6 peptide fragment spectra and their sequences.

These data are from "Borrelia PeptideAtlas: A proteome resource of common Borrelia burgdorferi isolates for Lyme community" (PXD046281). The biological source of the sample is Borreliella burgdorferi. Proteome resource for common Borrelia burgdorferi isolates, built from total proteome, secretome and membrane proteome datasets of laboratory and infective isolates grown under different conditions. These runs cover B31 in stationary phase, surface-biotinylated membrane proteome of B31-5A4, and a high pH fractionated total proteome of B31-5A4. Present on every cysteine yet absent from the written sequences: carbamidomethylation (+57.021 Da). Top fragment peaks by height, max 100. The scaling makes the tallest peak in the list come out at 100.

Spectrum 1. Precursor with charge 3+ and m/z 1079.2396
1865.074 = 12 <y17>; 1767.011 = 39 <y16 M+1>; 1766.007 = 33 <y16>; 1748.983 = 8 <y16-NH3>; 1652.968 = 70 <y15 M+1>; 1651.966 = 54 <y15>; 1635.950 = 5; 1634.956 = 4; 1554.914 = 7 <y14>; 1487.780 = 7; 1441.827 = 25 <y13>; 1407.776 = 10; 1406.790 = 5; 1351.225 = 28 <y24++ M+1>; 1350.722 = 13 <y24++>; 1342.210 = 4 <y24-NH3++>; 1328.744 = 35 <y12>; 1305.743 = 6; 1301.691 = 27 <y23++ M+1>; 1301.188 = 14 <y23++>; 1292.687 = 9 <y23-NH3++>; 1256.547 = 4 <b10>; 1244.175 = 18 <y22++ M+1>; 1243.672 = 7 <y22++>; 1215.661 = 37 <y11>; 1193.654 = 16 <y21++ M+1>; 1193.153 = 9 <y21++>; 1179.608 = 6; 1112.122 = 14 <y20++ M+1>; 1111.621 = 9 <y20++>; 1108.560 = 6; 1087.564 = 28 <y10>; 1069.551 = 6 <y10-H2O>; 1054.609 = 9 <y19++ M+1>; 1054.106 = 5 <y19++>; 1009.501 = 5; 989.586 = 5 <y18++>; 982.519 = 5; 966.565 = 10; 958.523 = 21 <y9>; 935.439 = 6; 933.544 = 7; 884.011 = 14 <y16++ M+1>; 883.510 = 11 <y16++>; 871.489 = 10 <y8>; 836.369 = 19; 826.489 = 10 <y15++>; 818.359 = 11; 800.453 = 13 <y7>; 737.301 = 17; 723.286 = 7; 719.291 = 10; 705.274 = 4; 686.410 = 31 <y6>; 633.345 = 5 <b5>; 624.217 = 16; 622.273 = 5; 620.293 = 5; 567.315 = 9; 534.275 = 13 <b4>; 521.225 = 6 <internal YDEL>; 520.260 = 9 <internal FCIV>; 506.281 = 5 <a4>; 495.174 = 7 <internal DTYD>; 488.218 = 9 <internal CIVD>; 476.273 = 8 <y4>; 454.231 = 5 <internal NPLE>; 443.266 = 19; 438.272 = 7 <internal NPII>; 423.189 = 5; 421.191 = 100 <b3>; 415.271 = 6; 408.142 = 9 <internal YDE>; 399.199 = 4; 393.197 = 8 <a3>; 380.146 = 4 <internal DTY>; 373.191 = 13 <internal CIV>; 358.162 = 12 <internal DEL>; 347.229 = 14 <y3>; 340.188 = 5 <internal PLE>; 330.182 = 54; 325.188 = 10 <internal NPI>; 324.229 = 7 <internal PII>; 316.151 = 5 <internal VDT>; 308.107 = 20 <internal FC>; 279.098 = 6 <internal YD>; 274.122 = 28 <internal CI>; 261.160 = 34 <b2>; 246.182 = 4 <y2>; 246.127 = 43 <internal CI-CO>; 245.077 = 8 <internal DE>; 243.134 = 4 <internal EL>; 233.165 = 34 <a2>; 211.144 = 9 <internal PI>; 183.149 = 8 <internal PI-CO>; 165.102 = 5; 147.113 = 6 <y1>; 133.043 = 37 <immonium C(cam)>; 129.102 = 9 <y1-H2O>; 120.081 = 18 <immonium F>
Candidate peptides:
1. IFCIVDTYDELVNPIIIKESANPLETVK as its M+2 isotope (strong, 95%)
Bonds covered: 25 of 27

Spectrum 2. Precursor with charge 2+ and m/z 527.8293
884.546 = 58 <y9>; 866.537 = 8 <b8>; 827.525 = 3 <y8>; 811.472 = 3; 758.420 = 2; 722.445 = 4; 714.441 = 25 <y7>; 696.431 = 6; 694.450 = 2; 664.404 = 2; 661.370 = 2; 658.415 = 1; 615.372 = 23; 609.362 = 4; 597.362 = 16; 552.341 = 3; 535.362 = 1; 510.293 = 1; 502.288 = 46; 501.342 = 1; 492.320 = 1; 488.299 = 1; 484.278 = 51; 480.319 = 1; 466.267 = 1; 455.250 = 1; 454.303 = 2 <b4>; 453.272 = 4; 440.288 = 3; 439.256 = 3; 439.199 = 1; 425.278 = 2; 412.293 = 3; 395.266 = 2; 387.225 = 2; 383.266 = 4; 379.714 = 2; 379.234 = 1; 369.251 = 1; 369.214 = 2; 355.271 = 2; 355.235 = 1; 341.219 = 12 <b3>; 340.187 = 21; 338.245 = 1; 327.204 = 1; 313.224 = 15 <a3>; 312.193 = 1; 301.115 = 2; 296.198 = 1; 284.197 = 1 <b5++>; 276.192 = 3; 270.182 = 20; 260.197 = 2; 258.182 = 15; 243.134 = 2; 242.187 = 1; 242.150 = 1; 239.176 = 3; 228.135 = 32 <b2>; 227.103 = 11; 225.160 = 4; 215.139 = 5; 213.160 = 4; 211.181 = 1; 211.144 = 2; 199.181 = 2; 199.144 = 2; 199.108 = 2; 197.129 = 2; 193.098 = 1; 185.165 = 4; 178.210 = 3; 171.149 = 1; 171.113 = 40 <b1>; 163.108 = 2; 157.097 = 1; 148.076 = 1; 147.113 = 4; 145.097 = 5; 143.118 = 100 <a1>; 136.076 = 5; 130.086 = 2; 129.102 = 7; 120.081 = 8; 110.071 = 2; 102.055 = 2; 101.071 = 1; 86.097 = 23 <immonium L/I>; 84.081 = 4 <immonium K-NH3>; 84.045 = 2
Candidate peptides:
1. [Acetyl]-KGILIALN[Deamidated]LG (very strong, 98%)
Bonds covered: 6 of 9

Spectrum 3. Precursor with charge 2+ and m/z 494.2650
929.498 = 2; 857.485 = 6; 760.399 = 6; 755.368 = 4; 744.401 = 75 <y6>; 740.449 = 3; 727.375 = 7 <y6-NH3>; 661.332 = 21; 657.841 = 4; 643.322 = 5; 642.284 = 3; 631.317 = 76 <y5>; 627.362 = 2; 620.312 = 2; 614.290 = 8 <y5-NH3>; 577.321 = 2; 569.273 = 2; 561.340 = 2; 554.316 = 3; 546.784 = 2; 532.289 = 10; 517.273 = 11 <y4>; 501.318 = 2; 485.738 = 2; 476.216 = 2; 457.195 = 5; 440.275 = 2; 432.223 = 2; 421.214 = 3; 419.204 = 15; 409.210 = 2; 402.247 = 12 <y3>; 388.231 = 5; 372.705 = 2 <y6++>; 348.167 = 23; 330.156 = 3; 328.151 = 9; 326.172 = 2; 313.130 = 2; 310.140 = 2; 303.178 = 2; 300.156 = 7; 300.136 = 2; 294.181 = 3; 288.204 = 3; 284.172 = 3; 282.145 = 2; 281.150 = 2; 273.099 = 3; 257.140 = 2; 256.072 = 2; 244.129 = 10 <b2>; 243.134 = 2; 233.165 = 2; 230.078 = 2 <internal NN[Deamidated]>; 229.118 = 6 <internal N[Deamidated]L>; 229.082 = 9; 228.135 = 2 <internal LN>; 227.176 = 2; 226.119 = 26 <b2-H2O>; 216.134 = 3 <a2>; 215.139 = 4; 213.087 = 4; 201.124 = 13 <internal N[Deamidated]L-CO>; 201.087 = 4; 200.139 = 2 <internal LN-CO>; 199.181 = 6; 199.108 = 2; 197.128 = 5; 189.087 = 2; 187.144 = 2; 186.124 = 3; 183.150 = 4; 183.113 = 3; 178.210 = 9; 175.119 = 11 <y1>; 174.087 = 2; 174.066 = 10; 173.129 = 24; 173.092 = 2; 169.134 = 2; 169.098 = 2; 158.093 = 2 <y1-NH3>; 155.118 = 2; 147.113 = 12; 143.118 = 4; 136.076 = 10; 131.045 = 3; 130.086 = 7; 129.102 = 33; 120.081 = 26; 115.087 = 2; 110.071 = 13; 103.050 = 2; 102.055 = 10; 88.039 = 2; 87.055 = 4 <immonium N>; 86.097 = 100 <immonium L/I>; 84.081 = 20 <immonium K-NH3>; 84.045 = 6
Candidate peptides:
1. KN[Deamidated]LNN[Deamidated]INR (strong, 95%)
Bonds covered: 5 of 7

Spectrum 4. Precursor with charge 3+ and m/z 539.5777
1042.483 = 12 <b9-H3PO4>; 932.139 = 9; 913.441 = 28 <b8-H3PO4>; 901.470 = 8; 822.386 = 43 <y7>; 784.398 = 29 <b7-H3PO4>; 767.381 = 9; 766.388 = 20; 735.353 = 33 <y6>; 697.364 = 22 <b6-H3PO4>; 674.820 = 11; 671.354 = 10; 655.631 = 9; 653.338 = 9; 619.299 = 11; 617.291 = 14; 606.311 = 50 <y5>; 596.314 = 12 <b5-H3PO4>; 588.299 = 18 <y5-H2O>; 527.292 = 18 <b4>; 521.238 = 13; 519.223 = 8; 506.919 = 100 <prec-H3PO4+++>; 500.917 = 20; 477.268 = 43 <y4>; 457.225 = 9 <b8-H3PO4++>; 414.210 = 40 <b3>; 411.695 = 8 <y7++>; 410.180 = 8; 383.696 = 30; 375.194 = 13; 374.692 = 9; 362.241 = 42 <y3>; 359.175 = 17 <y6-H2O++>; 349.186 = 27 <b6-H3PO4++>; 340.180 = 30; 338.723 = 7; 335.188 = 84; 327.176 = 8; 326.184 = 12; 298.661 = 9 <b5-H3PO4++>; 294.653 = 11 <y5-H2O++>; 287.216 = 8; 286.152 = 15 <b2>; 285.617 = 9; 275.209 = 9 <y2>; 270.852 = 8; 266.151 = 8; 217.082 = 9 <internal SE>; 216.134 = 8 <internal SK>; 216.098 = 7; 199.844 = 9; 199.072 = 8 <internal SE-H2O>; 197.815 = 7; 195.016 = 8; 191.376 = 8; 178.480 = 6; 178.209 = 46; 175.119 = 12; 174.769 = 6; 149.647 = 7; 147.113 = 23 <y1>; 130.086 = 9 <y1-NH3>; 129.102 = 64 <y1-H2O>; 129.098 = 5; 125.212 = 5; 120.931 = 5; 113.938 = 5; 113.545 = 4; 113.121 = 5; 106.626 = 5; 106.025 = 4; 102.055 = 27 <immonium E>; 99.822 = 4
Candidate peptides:
1. REQLS[Phospho]TSEEN[Deamidated]SKK (strong, 90%)
2. REQLST[Phospho]SEEN[Deamidated]SKK (very weak, 10%)
Bonds covered: 10 of 12

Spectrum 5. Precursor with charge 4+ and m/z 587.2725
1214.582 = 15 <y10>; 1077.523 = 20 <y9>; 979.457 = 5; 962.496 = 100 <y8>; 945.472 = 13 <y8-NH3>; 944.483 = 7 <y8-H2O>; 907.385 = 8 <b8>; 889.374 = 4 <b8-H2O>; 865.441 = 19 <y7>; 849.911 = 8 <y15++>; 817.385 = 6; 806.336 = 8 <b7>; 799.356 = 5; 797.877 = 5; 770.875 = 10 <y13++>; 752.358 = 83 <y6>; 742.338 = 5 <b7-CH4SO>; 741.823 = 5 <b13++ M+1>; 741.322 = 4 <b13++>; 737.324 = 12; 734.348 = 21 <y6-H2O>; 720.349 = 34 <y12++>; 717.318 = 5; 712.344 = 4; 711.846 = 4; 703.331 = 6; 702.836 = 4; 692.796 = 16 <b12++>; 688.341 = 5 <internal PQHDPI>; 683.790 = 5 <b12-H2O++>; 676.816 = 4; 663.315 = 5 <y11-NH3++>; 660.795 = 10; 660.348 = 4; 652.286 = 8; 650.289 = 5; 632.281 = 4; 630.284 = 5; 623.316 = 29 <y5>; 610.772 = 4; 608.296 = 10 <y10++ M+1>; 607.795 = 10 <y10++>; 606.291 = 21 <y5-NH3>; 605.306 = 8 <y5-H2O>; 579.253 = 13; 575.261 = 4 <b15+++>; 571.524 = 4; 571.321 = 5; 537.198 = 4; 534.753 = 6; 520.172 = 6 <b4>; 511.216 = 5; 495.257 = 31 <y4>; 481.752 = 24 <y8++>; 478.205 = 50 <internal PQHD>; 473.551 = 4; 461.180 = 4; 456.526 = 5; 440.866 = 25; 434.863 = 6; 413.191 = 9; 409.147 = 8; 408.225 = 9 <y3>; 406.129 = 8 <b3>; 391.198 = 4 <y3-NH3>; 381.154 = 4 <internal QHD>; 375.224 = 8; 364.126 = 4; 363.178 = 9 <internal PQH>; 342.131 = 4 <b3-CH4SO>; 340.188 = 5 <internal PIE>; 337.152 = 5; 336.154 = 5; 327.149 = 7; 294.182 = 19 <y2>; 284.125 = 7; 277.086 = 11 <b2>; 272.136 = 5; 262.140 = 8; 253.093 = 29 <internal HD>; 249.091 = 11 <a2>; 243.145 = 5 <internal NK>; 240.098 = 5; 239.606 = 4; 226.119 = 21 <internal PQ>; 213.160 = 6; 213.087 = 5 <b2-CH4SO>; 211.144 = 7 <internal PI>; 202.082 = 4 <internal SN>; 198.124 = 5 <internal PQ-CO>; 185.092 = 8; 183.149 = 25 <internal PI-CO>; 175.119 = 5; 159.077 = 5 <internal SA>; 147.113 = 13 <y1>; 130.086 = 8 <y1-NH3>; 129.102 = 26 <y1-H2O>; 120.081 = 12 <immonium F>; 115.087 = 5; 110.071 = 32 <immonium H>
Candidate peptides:
1. M[Oxidation]EENKSATPQHDPIEQSNFK (very strong, 99%)
Bonds covered: 16 of 19

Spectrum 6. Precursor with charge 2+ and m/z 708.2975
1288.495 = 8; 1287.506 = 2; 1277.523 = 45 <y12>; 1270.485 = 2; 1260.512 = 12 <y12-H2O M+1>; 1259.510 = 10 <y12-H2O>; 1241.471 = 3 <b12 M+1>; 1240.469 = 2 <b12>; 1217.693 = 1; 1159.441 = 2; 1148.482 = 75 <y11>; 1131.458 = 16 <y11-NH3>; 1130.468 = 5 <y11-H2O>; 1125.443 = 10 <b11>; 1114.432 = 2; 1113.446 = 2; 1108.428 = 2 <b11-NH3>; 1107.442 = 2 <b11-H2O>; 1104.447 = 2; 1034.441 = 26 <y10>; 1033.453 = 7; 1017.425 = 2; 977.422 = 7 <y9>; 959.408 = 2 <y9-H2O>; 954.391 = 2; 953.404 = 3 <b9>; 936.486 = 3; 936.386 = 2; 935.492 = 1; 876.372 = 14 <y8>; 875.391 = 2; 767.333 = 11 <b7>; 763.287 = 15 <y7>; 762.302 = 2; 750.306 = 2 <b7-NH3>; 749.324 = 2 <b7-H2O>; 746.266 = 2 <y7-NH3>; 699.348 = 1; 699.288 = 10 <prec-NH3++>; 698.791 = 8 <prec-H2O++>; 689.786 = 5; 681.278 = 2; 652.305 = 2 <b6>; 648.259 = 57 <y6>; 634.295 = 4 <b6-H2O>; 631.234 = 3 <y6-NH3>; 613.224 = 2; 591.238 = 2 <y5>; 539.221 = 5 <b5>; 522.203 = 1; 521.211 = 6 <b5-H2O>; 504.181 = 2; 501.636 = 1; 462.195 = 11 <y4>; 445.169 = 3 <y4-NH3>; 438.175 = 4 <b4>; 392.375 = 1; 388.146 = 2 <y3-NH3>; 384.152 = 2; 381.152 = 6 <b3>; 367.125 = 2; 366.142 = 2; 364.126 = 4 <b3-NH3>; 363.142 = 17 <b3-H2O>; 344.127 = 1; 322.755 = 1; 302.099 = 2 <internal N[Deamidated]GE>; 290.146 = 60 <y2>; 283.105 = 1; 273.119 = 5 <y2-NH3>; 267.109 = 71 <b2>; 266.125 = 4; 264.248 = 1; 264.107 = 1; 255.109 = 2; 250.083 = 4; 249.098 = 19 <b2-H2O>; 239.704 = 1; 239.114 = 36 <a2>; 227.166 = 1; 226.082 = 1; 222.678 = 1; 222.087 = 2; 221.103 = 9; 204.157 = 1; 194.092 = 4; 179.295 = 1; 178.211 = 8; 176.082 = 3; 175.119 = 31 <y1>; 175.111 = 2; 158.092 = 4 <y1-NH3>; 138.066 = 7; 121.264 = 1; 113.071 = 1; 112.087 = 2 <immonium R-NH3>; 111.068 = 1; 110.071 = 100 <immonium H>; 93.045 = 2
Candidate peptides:
1. HENGTIN[Deamidated]GEGDDR as its M+1 isotope (very strong, 99%)
Bonds covered: 11 of 12